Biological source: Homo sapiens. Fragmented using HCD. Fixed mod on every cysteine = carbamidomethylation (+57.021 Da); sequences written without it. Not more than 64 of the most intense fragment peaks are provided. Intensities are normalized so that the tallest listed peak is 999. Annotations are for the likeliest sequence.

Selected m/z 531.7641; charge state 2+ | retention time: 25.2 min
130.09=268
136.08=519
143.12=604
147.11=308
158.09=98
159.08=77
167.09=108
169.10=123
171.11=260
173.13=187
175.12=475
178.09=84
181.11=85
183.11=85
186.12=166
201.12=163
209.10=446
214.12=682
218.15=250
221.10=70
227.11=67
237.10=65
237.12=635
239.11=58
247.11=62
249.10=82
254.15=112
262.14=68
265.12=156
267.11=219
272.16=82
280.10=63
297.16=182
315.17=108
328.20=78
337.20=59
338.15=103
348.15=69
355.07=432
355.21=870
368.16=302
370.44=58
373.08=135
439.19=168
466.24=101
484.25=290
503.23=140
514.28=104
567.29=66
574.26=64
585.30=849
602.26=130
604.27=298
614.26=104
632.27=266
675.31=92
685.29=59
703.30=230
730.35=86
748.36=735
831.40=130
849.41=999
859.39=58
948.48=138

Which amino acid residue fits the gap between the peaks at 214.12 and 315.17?
Measured gap 101.05 versus residue mass 101.05: a match to threonine (T).

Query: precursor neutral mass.
Taking the proton mass 1.00728 off the m/z and then multiplying by 2 gives 1061.514 Da.

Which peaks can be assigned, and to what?
147.11 (y1 +K) | 218.15 (y2 +A) | 355.21 (y3 +H) | 484.25 (y4 +E) | 585.30 (y5 +T) | 748.36 (y6 +Y) | 849.41 (y7 +T) | 948.48 (y8 +V) | 214.12 (b2 +(carb)-AV) | 315.17 (b3 +T) | 130.09 (y1-NH3) | 201.12 (y2-NH3) | 337.20 (y3-H2O) | 466.24 (y4-H2O) | 567.29 (y5-H2O) | 730.35 (y6-H2O) | 831.40 (y7-H2O) | 297.16 (b3-H2O) | 186.12 (a2) | 181.11 (int. HA-CO) | 209.10 (int. HA) | 237.12 (int. TY-CO) | 239.11 (int. EH-CO) | 247.11 (int. TY-H2O) | 249.10 (int. EH-H2O) | 265.12 (int. TY) | 267.11 (int. EH) | 338.15 (int. EHA) | 368.16 (int. TEH) | 439.19 (int. TEHA) | 136.08 (immonium Y)

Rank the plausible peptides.
(carb)-AVTYTEHAK
Assignment confidence: 0.99

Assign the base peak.
Ion y7 is the peak at m/z 849.41: the last 7 residues (TYTEHAK), charge 1+.

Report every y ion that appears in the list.
y1, y2, y3, y4, y5, y6, y7 and y8.

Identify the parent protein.
Histone H4 (H4C1, P62805), residues 70 to 78.